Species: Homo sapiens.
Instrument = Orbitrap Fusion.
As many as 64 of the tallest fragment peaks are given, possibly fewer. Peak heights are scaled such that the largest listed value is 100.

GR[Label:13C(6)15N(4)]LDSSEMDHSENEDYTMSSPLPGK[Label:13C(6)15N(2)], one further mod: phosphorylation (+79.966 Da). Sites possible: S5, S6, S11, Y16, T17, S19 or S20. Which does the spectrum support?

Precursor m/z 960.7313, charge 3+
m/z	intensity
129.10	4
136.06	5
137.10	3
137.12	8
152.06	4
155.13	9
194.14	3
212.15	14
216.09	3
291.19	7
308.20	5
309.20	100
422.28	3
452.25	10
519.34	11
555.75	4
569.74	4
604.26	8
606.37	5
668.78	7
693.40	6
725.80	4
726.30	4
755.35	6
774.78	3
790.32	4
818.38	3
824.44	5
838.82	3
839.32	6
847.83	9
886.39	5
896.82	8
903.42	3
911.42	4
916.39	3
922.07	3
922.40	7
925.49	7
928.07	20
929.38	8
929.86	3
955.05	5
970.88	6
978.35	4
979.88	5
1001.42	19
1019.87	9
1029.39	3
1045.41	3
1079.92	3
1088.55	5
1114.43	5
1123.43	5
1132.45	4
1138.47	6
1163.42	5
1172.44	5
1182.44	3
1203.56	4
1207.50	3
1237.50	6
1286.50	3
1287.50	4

b7 at 755.35, b9 at 1001.42 and b10 at 1138.47: consistent with S11, not with S6. The fragment evidence, b13(2+) at 774.78, b15(2+) at 896.82 and y10 at 1088.55, agrees with S11 but not with Y16. Localization to S11 is in line with b7 at 755.35, b9 at 1001.42 and b10 at 1138.47; localization to S5 is not. With the modification at S11, the peptide reads GR[Label:13C(6)15N(4)]LDSSEMDHS[Phospho]ENEDYTMSSPLPGK[Label:13C(6)15N(2)].

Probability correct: 99%
Peak annotations: 137.12 = y1-18 | 155.13 = y1 | 194.14 = y2-18 | 212.15 = y2 | 291.19 = y3-18 | 308.20 = int. PLP | 309.20 = y3 | 422.28 = y4 | 452.25 = b4 | 519.34 = y5 | 569.74 = b10(2+) | 604.26 = b11-98(2+) | 606.37 = y6 | 668.78 = b12-98(2+) | 693.40 = y7 | 725.80 = b13-98(2+) | 726.30 = b13-98(2+) isotope | 755.35 = b7 | 774.78 = b13(2+) | 790.32 = b14-98(2+) | 824.44 = y8 | 847.83 = b15-98(2+) | 886.39 = b8 | 896.82 = b15(2+) | 925.49 = y9 | 928.07 = p-98(3+) | 955.05 = p-17(3+) | 978.35 = b16(2+) | 979.88 = b17-98(2+) | 1001.42 = b9 | 1019.87 = b17-18(2+) | 1045.41 = b18-98(2+) | 1088.55 = y10 | 1132.45 = b20-98(2+) | 1138.47 = b10 | 1207.50 = b11-98 | 1237.50 = b22-98(2+) | 1286.50 = b22(2+)